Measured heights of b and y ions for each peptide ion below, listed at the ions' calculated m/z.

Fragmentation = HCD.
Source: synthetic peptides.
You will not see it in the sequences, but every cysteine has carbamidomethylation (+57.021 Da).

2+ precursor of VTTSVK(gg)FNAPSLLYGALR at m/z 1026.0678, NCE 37
175.119 -> 15 (y1)
201.123 -> 15 (b2)
288.203 -> 3 (y2)
359.240 -> 3 (y3)
389.203 -> 7 (b4)
416.262 -> 13 (y4)
488.271 -> 1 (b5)
579.325 -> 20 (y5)
692.409 -> 11 (y6)
730.409 -> 2 (b6)
805.493 -> 5 (y7)
877.478 -> 1 (b7)
892.525 -> 7 (y8)
989.578 -> 100 (y9)
1060.615 -> 45 (y10)
1174.658 -> 64 (y11)
1321.726 -> 84 (y12)
1563.864 -> 34 (y13)
1662.933 -> 5 (y14)
1749.965 -> 3 (y15)

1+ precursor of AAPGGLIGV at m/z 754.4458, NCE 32
175.108 -> 1 (y2)
240.134 -> 1 (b3)
288.192 -> 6 (y3)
354.177 -> 10 (b5)
401.276 -> 2 (y4)
467.261 -> 49 (b6)
580.345 -> 20 (b7)
612.372 -> 100 (y7)
637.367 -> 4 (b8)
683.409 -> 3 (y8)

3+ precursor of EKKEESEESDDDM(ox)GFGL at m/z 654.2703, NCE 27
132.102 -> 48 (y1)
189.123 -> 100 (y2)
258.145 -> 2 (b2)
336.192 -> 8 (y3)
393.213 -> 2 (y4)
430.703 -> 2 (b7 2+)
495.225 -> 4 (b8 2+)
515.282 -> 2 (b4)
538.741 -> 2 (b9 2+)
596.254 -> 5 (b10 2+)
644.325 -> 3 (b5)
653.768 -> 4 (b11 2+)
711.281 -> 35 (b12 2+)
784.799 -> 11 (b13 2+)
813.310 -> 43 (b14 2+)
860.400 -> 3 (b7)
886.844 -> 13 (b15 2+)
915.355 -> 11 (b16 2+)
989.442 -> 3 (b8)
1191.501 -> 1 (b10)
1306.528 -> 1 (b11)
1421.555 -> 2 (b12)

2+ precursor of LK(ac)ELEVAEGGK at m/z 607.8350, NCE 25
261.156 -> 8 (y3)
284.197 -> 57 (b2)
390.198 -> 5 (y4)
413.239 -> 21 (b3)
461.235 -> 8 (y5)
526.324 -> 6 (b4)
551.293 -> 31 (y10 2+)
560.304 -> 9 (y6)
655.366 -> 4 (b5)
689.346 -> 15 (y7)
754.435 -> 3 (b6)
802.430 -> 29 (y8)
825.472 -> 2 (b7)
931.473 -> 100 (y9)
954.514 -> 2 (b8)
1101.579 -> 6 (y10)

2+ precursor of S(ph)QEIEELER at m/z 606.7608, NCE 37
175.119 -> 32 (y1)
296.064 -> 5 (b2)
304.162 -> 10 (y2)
417.246 -> 21 (y3)
425.107 -> 6 (b3)
546.288 -> 36 (y4)
675.331 -> 80 (y5)
788.415 -> 100 (y6)
917.457 -> 44 (y7)
1045.516 -> 1 (y8)